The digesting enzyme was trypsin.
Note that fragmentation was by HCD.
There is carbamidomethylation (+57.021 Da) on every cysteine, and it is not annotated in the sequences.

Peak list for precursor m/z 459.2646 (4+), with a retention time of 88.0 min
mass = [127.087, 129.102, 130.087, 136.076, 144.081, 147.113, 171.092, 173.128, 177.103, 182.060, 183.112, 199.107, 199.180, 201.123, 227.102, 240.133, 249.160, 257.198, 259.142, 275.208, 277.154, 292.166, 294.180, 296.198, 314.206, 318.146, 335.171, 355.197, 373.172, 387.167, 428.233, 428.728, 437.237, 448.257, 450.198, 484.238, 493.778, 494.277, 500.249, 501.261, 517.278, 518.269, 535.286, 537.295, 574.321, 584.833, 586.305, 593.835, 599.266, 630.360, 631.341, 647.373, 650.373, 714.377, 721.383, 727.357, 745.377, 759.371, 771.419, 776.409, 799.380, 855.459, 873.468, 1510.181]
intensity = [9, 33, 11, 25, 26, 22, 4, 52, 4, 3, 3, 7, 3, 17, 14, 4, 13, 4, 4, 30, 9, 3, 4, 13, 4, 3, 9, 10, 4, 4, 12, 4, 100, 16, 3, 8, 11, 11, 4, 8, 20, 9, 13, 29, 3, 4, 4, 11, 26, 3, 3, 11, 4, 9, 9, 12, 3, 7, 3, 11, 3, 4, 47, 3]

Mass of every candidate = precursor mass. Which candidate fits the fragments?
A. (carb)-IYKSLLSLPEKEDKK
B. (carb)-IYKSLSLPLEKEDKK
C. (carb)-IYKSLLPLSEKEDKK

A fits best. Looking at matched b and y ions, we get 12 for A, 9 for B and 9 for C.

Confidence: 99%
Fragment ions:
| m/z | ion |
|---|---|
| 147.113 | y1 |
| 275.208 | y2 |
| 647.373 | y5 |
| 776.409 | y6 |
| 873.468 | y7 |
| 437.237 | y7++ |
| 493.778 | y8++ |
| 537.295 | y9++ |
| 593.835 | y10++ |
| 650.373 | y11++ |
| 448.257 | b3 |
| 535.286 | b4 |
| 130.087 | y1-NH3 |
| 257.198 | y2-H2O |
| 501.261 | y4-H2O |
| 855.459 | y7-H2O |
| 428.233 | y7-H2O++ |
| 428.728 | y7-NH3++ |
| 584.833 | y10-H2O++ |
| 517.278 | b4-H2O |
| 259.142 | b4-H2O++ |
| 630.360 | b5-H2O |
| 631.341 | b5-NH3 |
| 771.419 | b13-H2O++ |
| 129.102 | a1 |
| 292.166 | a2 |
| 173.128 | internal SL-CO |
| 183.112 | internal SL-H2O |
| 199.107 | internal PE-CO |
| 201.123 | internal SL |
| 227.102 | internal PE |
| 296.198 | internal SLL-H2O |
| 314.206 | internal SLL |
| 355.197 | internal PEK |
| 373.172 | internal KED |
| 484.238 | internal PEKE |
| 599.266 | internal PEKED |
| 727.357 | internal PEKEDK |
| 136.076 | immonium Y |
| 494.277 | y8++ 13C |